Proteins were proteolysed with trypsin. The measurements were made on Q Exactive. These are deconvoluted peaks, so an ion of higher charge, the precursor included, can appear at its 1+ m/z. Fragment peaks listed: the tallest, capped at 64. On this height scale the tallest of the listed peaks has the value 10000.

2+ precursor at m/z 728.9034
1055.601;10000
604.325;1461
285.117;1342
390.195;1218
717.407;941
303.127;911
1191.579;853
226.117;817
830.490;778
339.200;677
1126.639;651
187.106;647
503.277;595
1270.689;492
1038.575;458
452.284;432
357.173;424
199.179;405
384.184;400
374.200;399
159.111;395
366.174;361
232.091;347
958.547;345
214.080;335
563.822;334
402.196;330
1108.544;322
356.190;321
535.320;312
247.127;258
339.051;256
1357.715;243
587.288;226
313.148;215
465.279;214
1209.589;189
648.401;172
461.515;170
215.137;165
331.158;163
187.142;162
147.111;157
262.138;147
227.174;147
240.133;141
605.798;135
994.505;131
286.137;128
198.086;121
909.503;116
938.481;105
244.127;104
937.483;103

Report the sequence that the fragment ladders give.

The precursor's neutral mass is 1455.792 Da, given m/z 728.9034 and charge 2+.

Series: y; read from: C-terminus; start: water plus a proton (19.018):
y1 147.111: +128.093 = K
y2 262.138: +115.027 = D
y? 390.195: +128.057 = possibly Q, or A + G
y? 503.277: +113.082 = L/I
y? 604.325: +101.048 = T
y? 717.407: +113.082 = L/I
y? 830.490: +113.083 = L/I
y? 958.547: +128.057 = Q
y? 1055.601: +97.054 = P
y? 1126.639: +71.038 = A
y? 1270.689: +144.050 = possibly G + S
y? 1357.715: +87.026 = S
Intact peptide (MH+) less the final y ion: 99.08 = V

In the b series, reading runs from the N-terminus and begins at a proton (1.007):
b? 187.106: +186.099 = possibly W, or S + V
b? 244.127: +57.021 = G
b? 331.158: +87.031 = S
b? 402.196: +71.038 = A

Partial sequence: VSGSAPQLLTL(128.057 Da)DK. Mass does not tell L from I, so L stands for either.

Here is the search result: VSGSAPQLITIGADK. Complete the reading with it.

- GA: calculated 128.059, observed 128.057
Its calculated mass is 1455.793 Da, and the precursor gives 1455.792.

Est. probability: 0.99
Annotation:
mz,ion
147.111,y1
262.138,y2
390.195,y4
503.277,y5
604.325,y6
717.407,y7
830.490,y8
958.547,y9
1055.601,y10
1126.639,y11
563.822,y11 2+
1270.689,y13
1357.715,y14
187.106,b2
244.127,b3
331.158,b4
402.196,b5
1038.575,y10-NH3
226.117,b3-H2O
313.148,b4-H2O
384.184,b5-H2O
937.483,b10-NH3
159.111,a2
374.200,a5
187.142,int IT-CO
199.179,int LI-CO
214.080,int SGS-H2O
215.137,int IT
227.174,int LI
232.091,int SGS
303.127,int SGSA
339.200,int PQL
357.173,int IGAD
452.284,int PQLI
938.481,b10-NH3 13C